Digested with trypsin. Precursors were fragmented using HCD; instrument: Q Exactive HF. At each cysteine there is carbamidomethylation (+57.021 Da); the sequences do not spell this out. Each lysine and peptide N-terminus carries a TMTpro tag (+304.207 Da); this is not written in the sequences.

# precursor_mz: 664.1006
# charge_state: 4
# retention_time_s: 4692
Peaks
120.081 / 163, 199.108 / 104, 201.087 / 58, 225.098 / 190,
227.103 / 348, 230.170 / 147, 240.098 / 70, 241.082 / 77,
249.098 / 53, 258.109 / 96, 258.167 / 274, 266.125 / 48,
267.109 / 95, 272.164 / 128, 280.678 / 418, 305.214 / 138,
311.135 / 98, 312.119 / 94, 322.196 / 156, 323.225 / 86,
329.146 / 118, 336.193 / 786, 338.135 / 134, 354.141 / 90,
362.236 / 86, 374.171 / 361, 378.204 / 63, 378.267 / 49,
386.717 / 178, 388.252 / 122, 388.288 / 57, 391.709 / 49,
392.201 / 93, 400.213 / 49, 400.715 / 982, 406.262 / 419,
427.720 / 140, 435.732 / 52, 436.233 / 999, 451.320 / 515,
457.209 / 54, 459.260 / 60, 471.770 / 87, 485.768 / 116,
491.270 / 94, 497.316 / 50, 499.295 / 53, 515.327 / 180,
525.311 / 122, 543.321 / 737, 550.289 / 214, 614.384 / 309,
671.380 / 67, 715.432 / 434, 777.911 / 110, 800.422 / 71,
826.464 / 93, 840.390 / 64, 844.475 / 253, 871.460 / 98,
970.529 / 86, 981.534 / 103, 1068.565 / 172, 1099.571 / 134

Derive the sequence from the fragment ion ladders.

Precursor m/z = 664.1006, charge = 4+, neutral mass = 2652.373 Da.

y series, read from the C-terminus, starting from water plus a proton (19.018):
y1 451.320: +432.302 = K(+304.21)
y2 614.384: +163.064 = Y
y3 715.432: +101.048 = T
y4 844.475: +129.043 = E
y5 981.534: +137.059 = H
y6 1068.565: +87.031 = S
How far from the last y ion to MH+? 1584.82 = unidentified residues

b ladder (N-terminus first), start = proton (1.007):
b1 406.262: +405.255 = T with the terminal +304.21
b2 543.321: +137.059 = H
b3 671.380: +128.059 = Q
b4 800.422: +129.042 = E
b5 871.460: +71.038 = A
b6 970.529: +99.069 = V
b7 1099.571: +129.042 = E

b 1099.571 plus y 1068.565 differs from the neutral mass plus two protons by 486.25 = unidentified residues

That gives THQEAVE<gap 486.25>SHETYK; these steps do not settle the rest.

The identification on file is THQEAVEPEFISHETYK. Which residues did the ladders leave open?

- PEFI: calculated 486.248, observed 486.25
Calculated mass 2652.368 Da; observed 2652.373 Da.

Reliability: very high
Marked peaks:
imm. F: 120.081
internal-EP-CO: 199.108
internal-EA: 201.087
internal-SH: 225.098
internal-EP: 227.103
internal-QE-H2O: 240.098
internal-HE-H2O: 249.098
internal-QE: 258.109
internal-HQ: 266.125
internal-HE: 267.109
b2(2+): 272.164
whole tag: 305.214
internal-QEA-H2O: 311.135
internal-QEA: 329.146
b3(2+): 336.193
internal-SHE: 354.141
internal-PEF: 374.171
a1: 378.267
b4-H2O(2+): 391.709
b4-NH3(2+): 392.201
b4(2+): 400.715
b1: 406.262
b5-NH3(2+): 427.720
b5(2+): 436.233
y1: 451.320
b6(2+): 485.768
y5(2+): 491.270
a2: 515.327
b2-H2O: 525.311
b2: 543.321
b7(2+): 550.289
y2: 614.384
b3: 671.380
y3: 715.432
y10(2+): 777.911
b4: 800.422
y4-H2O: 826.464
y4: 844.475
b5: 871.460
b6: 970.529
y5: 981.534
y6: 1068.565
b7: 1099.571